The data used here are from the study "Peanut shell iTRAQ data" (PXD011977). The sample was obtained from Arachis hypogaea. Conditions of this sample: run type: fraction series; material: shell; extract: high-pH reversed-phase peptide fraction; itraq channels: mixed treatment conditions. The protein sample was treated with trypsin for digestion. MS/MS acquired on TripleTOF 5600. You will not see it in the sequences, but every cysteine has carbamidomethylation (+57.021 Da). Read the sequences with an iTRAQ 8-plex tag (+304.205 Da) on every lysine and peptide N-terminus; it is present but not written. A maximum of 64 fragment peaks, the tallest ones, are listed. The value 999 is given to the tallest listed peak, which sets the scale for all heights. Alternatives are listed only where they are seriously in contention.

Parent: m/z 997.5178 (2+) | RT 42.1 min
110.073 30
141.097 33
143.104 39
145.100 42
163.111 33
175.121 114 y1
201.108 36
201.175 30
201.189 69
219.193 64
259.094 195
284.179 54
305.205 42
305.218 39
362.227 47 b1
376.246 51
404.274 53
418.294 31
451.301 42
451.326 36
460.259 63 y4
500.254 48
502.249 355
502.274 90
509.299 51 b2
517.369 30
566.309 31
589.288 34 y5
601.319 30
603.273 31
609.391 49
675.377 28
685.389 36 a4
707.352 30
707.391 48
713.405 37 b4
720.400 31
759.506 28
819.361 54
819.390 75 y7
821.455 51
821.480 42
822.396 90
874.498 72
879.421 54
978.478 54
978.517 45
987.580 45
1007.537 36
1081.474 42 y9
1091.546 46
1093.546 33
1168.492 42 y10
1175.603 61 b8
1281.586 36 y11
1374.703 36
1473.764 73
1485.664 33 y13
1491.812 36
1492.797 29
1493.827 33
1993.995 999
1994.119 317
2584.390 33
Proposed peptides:
- GFGFISFDTEEAVDR (0.90)
Calculated mass: 1992.9736 Da
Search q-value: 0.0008
Source protein: RRM domain-containing protein (Ahy_A09g043050, A0A445BHD0)
Measured neutral mass: 1993.021 Da